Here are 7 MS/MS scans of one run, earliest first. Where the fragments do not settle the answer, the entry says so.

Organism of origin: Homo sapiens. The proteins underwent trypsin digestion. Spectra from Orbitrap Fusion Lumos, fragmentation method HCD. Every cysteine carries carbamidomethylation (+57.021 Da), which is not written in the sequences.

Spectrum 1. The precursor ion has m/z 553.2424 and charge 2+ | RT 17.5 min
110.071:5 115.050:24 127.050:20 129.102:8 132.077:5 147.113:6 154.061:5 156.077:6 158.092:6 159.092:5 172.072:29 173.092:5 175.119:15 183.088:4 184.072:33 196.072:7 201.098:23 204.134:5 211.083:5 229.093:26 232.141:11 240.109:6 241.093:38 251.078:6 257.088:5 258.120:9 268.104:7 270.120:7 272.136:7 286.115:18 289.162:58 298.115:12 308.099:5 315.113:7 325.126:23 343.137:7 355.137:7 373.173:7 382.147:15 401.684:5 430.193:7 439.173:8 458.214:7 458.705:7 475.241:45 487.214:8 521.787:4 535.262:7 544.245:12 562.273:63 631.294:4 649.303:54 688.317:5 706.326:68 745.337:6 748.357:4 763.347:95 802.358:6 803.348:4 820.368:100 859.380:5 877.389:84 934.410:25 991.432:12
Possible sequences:
1. GGGGGGGGSSWGGR, confident
PTMs: none
Intensity explained: 80%
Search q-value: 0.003
Cleavage: one end was not made by the enzyme
Stretches of unproven order: none
Peak labels:
mz,ion
115.050,b2
154.061,b3-H2O
158.092,y1-NH3
159.092,imm. W
172.072,b3
175.119,y1
201.098,a4
211.083,b4-H2O
229.093,b4
232.141,y2
258.120,a5
268.104,b5-H2O
272.136,y3-NH3
286.115,b5
289.162,y3
325.126,b6-H2O
343.137,b6
373.173,y8-H2O(2+)
382.147,b7-H2O
401.684,y9-H2O(2+)
430.193,y10-H2O(2+)
439.173,b8-H2O
458.214,y4-NH3
458.705,y11-H2O(2+)
475.241,y4
487.214,y12-H2O(2+)
562.273,y5
631.294,y6-H2O
649.303,y6
688.317,y7-H2O
706.326,y7
745.337,y8-H2O
763.347,y8
802.358,y9-H2O
803.348,y9-NH3
820.368,y9
859.380,y10-H2O
877.389,y10
934.410,y11
991.432,y12

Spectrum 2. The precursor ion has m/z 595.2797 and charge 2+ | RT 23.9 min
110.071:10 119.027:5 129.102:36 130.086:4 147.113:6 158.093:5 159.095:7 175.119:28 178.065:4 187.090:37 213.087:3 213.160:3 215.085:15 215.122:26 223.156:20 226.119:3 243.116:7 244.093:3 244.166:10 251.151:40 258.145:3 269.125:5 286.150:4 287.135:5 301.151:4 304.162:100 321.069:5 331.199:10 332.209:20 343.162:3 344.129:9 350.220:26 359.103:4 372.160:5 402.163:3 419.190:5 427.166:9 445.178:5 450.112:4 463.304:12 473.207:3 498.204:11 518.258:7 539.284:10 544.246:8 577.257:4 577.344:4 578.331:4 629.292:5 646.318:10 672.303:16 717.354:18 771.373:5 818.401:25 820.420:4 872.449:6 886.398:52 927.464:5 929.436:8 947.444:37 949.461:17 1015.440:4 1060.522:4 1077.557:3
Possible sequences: no peptide assigned

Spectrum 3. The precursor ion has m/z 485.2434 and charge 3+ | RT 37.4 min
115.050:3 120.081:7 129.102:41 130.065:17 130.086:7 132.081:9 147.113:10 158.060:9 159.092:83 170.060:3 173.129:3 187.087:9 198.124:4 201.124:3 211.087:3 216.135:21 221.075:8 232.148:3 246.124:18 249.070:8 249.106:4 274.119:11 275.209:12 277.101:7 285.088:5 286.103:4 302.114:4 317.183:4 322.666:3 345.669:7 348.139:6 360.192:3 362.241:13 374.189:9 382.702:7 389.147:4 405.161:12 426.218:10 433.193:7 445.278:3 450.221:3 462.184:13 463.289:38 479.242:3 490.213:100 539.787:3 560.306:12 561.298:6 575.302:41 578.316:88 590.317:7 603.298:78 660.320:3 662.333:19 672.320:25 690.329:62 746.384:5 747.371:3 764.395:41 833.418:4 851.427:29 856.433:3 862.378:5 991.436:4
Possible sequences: no peptide assigned

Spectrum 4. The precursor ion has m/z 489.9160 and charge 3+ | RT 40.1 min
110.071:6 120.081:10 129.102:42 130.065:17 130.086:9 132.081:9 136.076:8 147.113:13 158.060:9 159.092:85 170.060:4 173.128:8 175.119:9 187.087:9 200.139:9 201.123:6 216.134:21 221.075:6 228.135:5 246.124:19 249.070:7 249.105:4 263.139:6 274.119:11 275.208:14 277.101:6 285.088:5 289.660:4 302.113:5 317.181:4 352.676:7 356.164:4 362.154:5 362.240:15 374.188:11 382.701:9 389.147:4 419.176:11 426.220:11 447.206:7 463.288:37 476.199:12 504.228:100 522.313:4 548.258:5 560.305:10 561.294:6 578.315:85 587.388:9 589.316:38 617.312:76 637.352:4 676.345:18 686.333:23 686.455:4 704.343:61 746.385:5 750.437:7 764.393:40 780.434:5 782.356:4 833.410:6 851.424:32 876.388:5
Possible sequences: unassigned

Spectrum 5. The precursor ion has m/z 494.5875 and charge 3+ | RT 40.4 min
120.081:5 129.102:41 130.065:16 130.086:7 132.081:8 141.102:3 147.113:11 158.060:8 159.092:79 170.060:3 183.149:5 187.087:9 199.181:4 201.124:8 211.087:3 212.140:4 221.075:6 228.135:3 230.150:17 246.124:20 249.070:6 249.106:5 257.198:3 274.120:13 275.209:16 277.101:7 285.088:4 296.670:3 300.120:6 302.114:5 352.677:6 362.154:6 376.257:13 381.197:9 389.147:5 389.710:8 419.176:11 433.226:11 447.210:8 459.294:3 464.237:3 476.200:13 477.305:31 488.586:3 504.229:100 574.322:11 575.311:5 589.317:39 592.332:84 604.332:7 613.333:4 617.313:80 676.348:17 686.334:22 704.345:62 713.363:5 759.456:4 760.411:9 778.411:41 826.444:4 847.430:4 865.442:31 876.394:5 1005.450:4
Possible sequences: not identified

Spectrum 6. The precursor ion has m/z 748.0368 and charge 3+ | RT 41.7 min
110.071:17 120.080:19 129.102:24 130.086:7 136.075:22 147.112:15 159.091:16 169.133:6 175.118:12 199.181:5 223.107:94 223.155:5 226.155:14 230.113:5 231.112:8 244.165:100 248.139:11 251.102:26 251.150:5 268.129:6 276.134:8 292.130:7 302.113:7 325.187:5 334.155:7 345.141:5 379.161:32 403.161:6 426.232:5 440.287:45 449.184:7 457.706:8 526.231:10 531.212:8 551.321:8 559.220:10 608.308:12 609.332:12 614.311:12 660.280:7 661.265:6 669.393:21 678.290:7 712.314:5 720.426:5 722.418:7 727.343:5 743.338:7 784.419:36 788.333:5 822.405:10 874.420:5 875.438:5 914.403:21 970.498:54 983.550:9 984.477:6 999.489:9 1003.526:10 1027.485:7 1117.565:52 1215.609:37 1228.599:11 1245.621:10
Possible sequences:
1. M[Oxidation]TAQE[Dehydrated]LANGIPDSGHLYASIR, doubtful
2. M[Oxidation]T[Dehydrated]AQELANGIPDSGHLYASIR, doubtful
These differ only in where the modification sits.
Peak labels for the first candidate:
mz,ion
110.071,imm. H
136.075,imm. Y
175.118,y1
292.130,a3
302.113,b3-H2O
559.220,b5
608.308,y11(2+)
609.332,y5
722.418,y6
743.338,b7
914.403,b9
999.489,a10
1003.526,y9
1027.485,b10
1215.609,y11

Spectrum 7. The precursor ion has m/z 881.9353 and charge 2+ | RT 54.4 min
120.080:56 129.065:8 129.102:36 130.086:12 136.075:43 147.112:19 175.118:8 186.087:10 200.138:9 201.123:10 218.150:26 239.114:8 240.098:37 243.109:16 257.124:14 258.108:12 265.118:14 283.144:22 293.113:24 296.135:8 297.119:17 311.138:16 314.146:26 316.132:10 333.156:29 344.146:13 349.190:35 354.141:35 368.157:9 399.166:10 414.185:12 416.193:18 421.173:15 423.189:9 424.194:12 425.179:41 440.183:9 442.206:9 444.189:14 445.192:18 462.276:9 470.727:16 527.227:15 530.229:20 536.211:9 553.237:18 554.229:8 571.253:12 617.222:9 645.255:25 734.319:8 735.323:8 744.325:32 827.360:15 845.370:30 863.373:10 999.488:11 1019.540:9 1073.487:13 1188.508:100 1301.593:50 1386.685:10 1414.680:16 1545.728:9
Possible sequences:
1. M[Oxidation]TLAD[Dehydrated]DVTLDDLIMAK, tentative
2. M[Oxidation]T[Dehydrated]LADDVTLDDLIMAK, doubtful
3. M[Oxidation]TLADD[Dehydrated]VTLDDLIMAK, doubtful
These differ only in where the modification sits.
Peak labels for the first candidate:
mz,ion
129.102,y1-H2O
130.086,y1-NH3
147.112,y1
200.138,y2-H2O
201.123,y2-NH3
218.150,y2
344.146,int LDD
349.190,y3
445.192,int TLDD
462.276,y4
530.229,b5
645.255,b6
744.325,b7
827.360,b8-H2O
845.370,b8
1019.540,y9
1073.487,b10
1188.508,b11
1301.593,b12
1386.685,a13
1414.680,b13
1545.728,b14